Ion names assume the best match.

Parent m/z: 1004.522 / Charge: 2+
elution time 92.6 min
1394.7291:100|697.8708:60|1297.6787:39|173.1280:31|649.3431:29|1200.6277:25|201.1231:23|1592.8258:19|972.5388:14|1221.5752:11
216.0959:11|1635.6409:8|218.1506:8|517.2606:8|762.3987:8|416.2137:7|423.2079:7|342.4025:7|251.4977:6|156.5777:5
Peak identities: a2 = 173.1280; b2 = 201.1231; int SQ = 216.0959; y2 = 218.1506; b4 = 416.2137; int PPPM = 423.2079; y12(2+) = 649.3431; y13(2+) = 697.8708; y7 = 762.3987; y9 = 972.5388; y11 = 1200.6277; y12 = 1297.6787; y13 = 1394.7291; y15 = 1592.8258
Peptide: SLSQPTPPPMPILSQSEAK [90%]
Modifications: none
Elemental formula: C88H146N22O29S
Calculated monoisotopic mass: 2007.0347 Da
Share of listed intensity explained: 89%
Backbone bonds with an ion: 8 of 18
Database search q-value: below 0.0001
Source protein: Microtubule-actin cross-linking factor 1, isoforms 6/7 (MACF1, O94854)
Residues: 3094-3112

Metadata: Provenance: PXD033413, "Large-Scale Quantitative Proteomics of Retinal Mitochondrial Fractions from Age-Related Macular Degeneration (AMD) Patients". Species sampled: Homo sapiens. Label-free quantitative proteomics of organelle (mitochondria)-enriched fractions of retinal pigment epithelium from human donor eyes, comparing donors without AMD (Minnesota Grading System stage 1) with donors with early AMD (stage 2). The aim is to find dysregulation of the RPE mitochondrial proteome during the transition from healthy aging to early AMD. Recorded for this sample: material: retinal pigment epithelium, organelle-enriched fraction; clinical group: no AMD (Minnesota Grading System stage 1). Proteins were subjected to digestion with trypsin. Analysis was carried out on Orbitrap Fusion Lumos.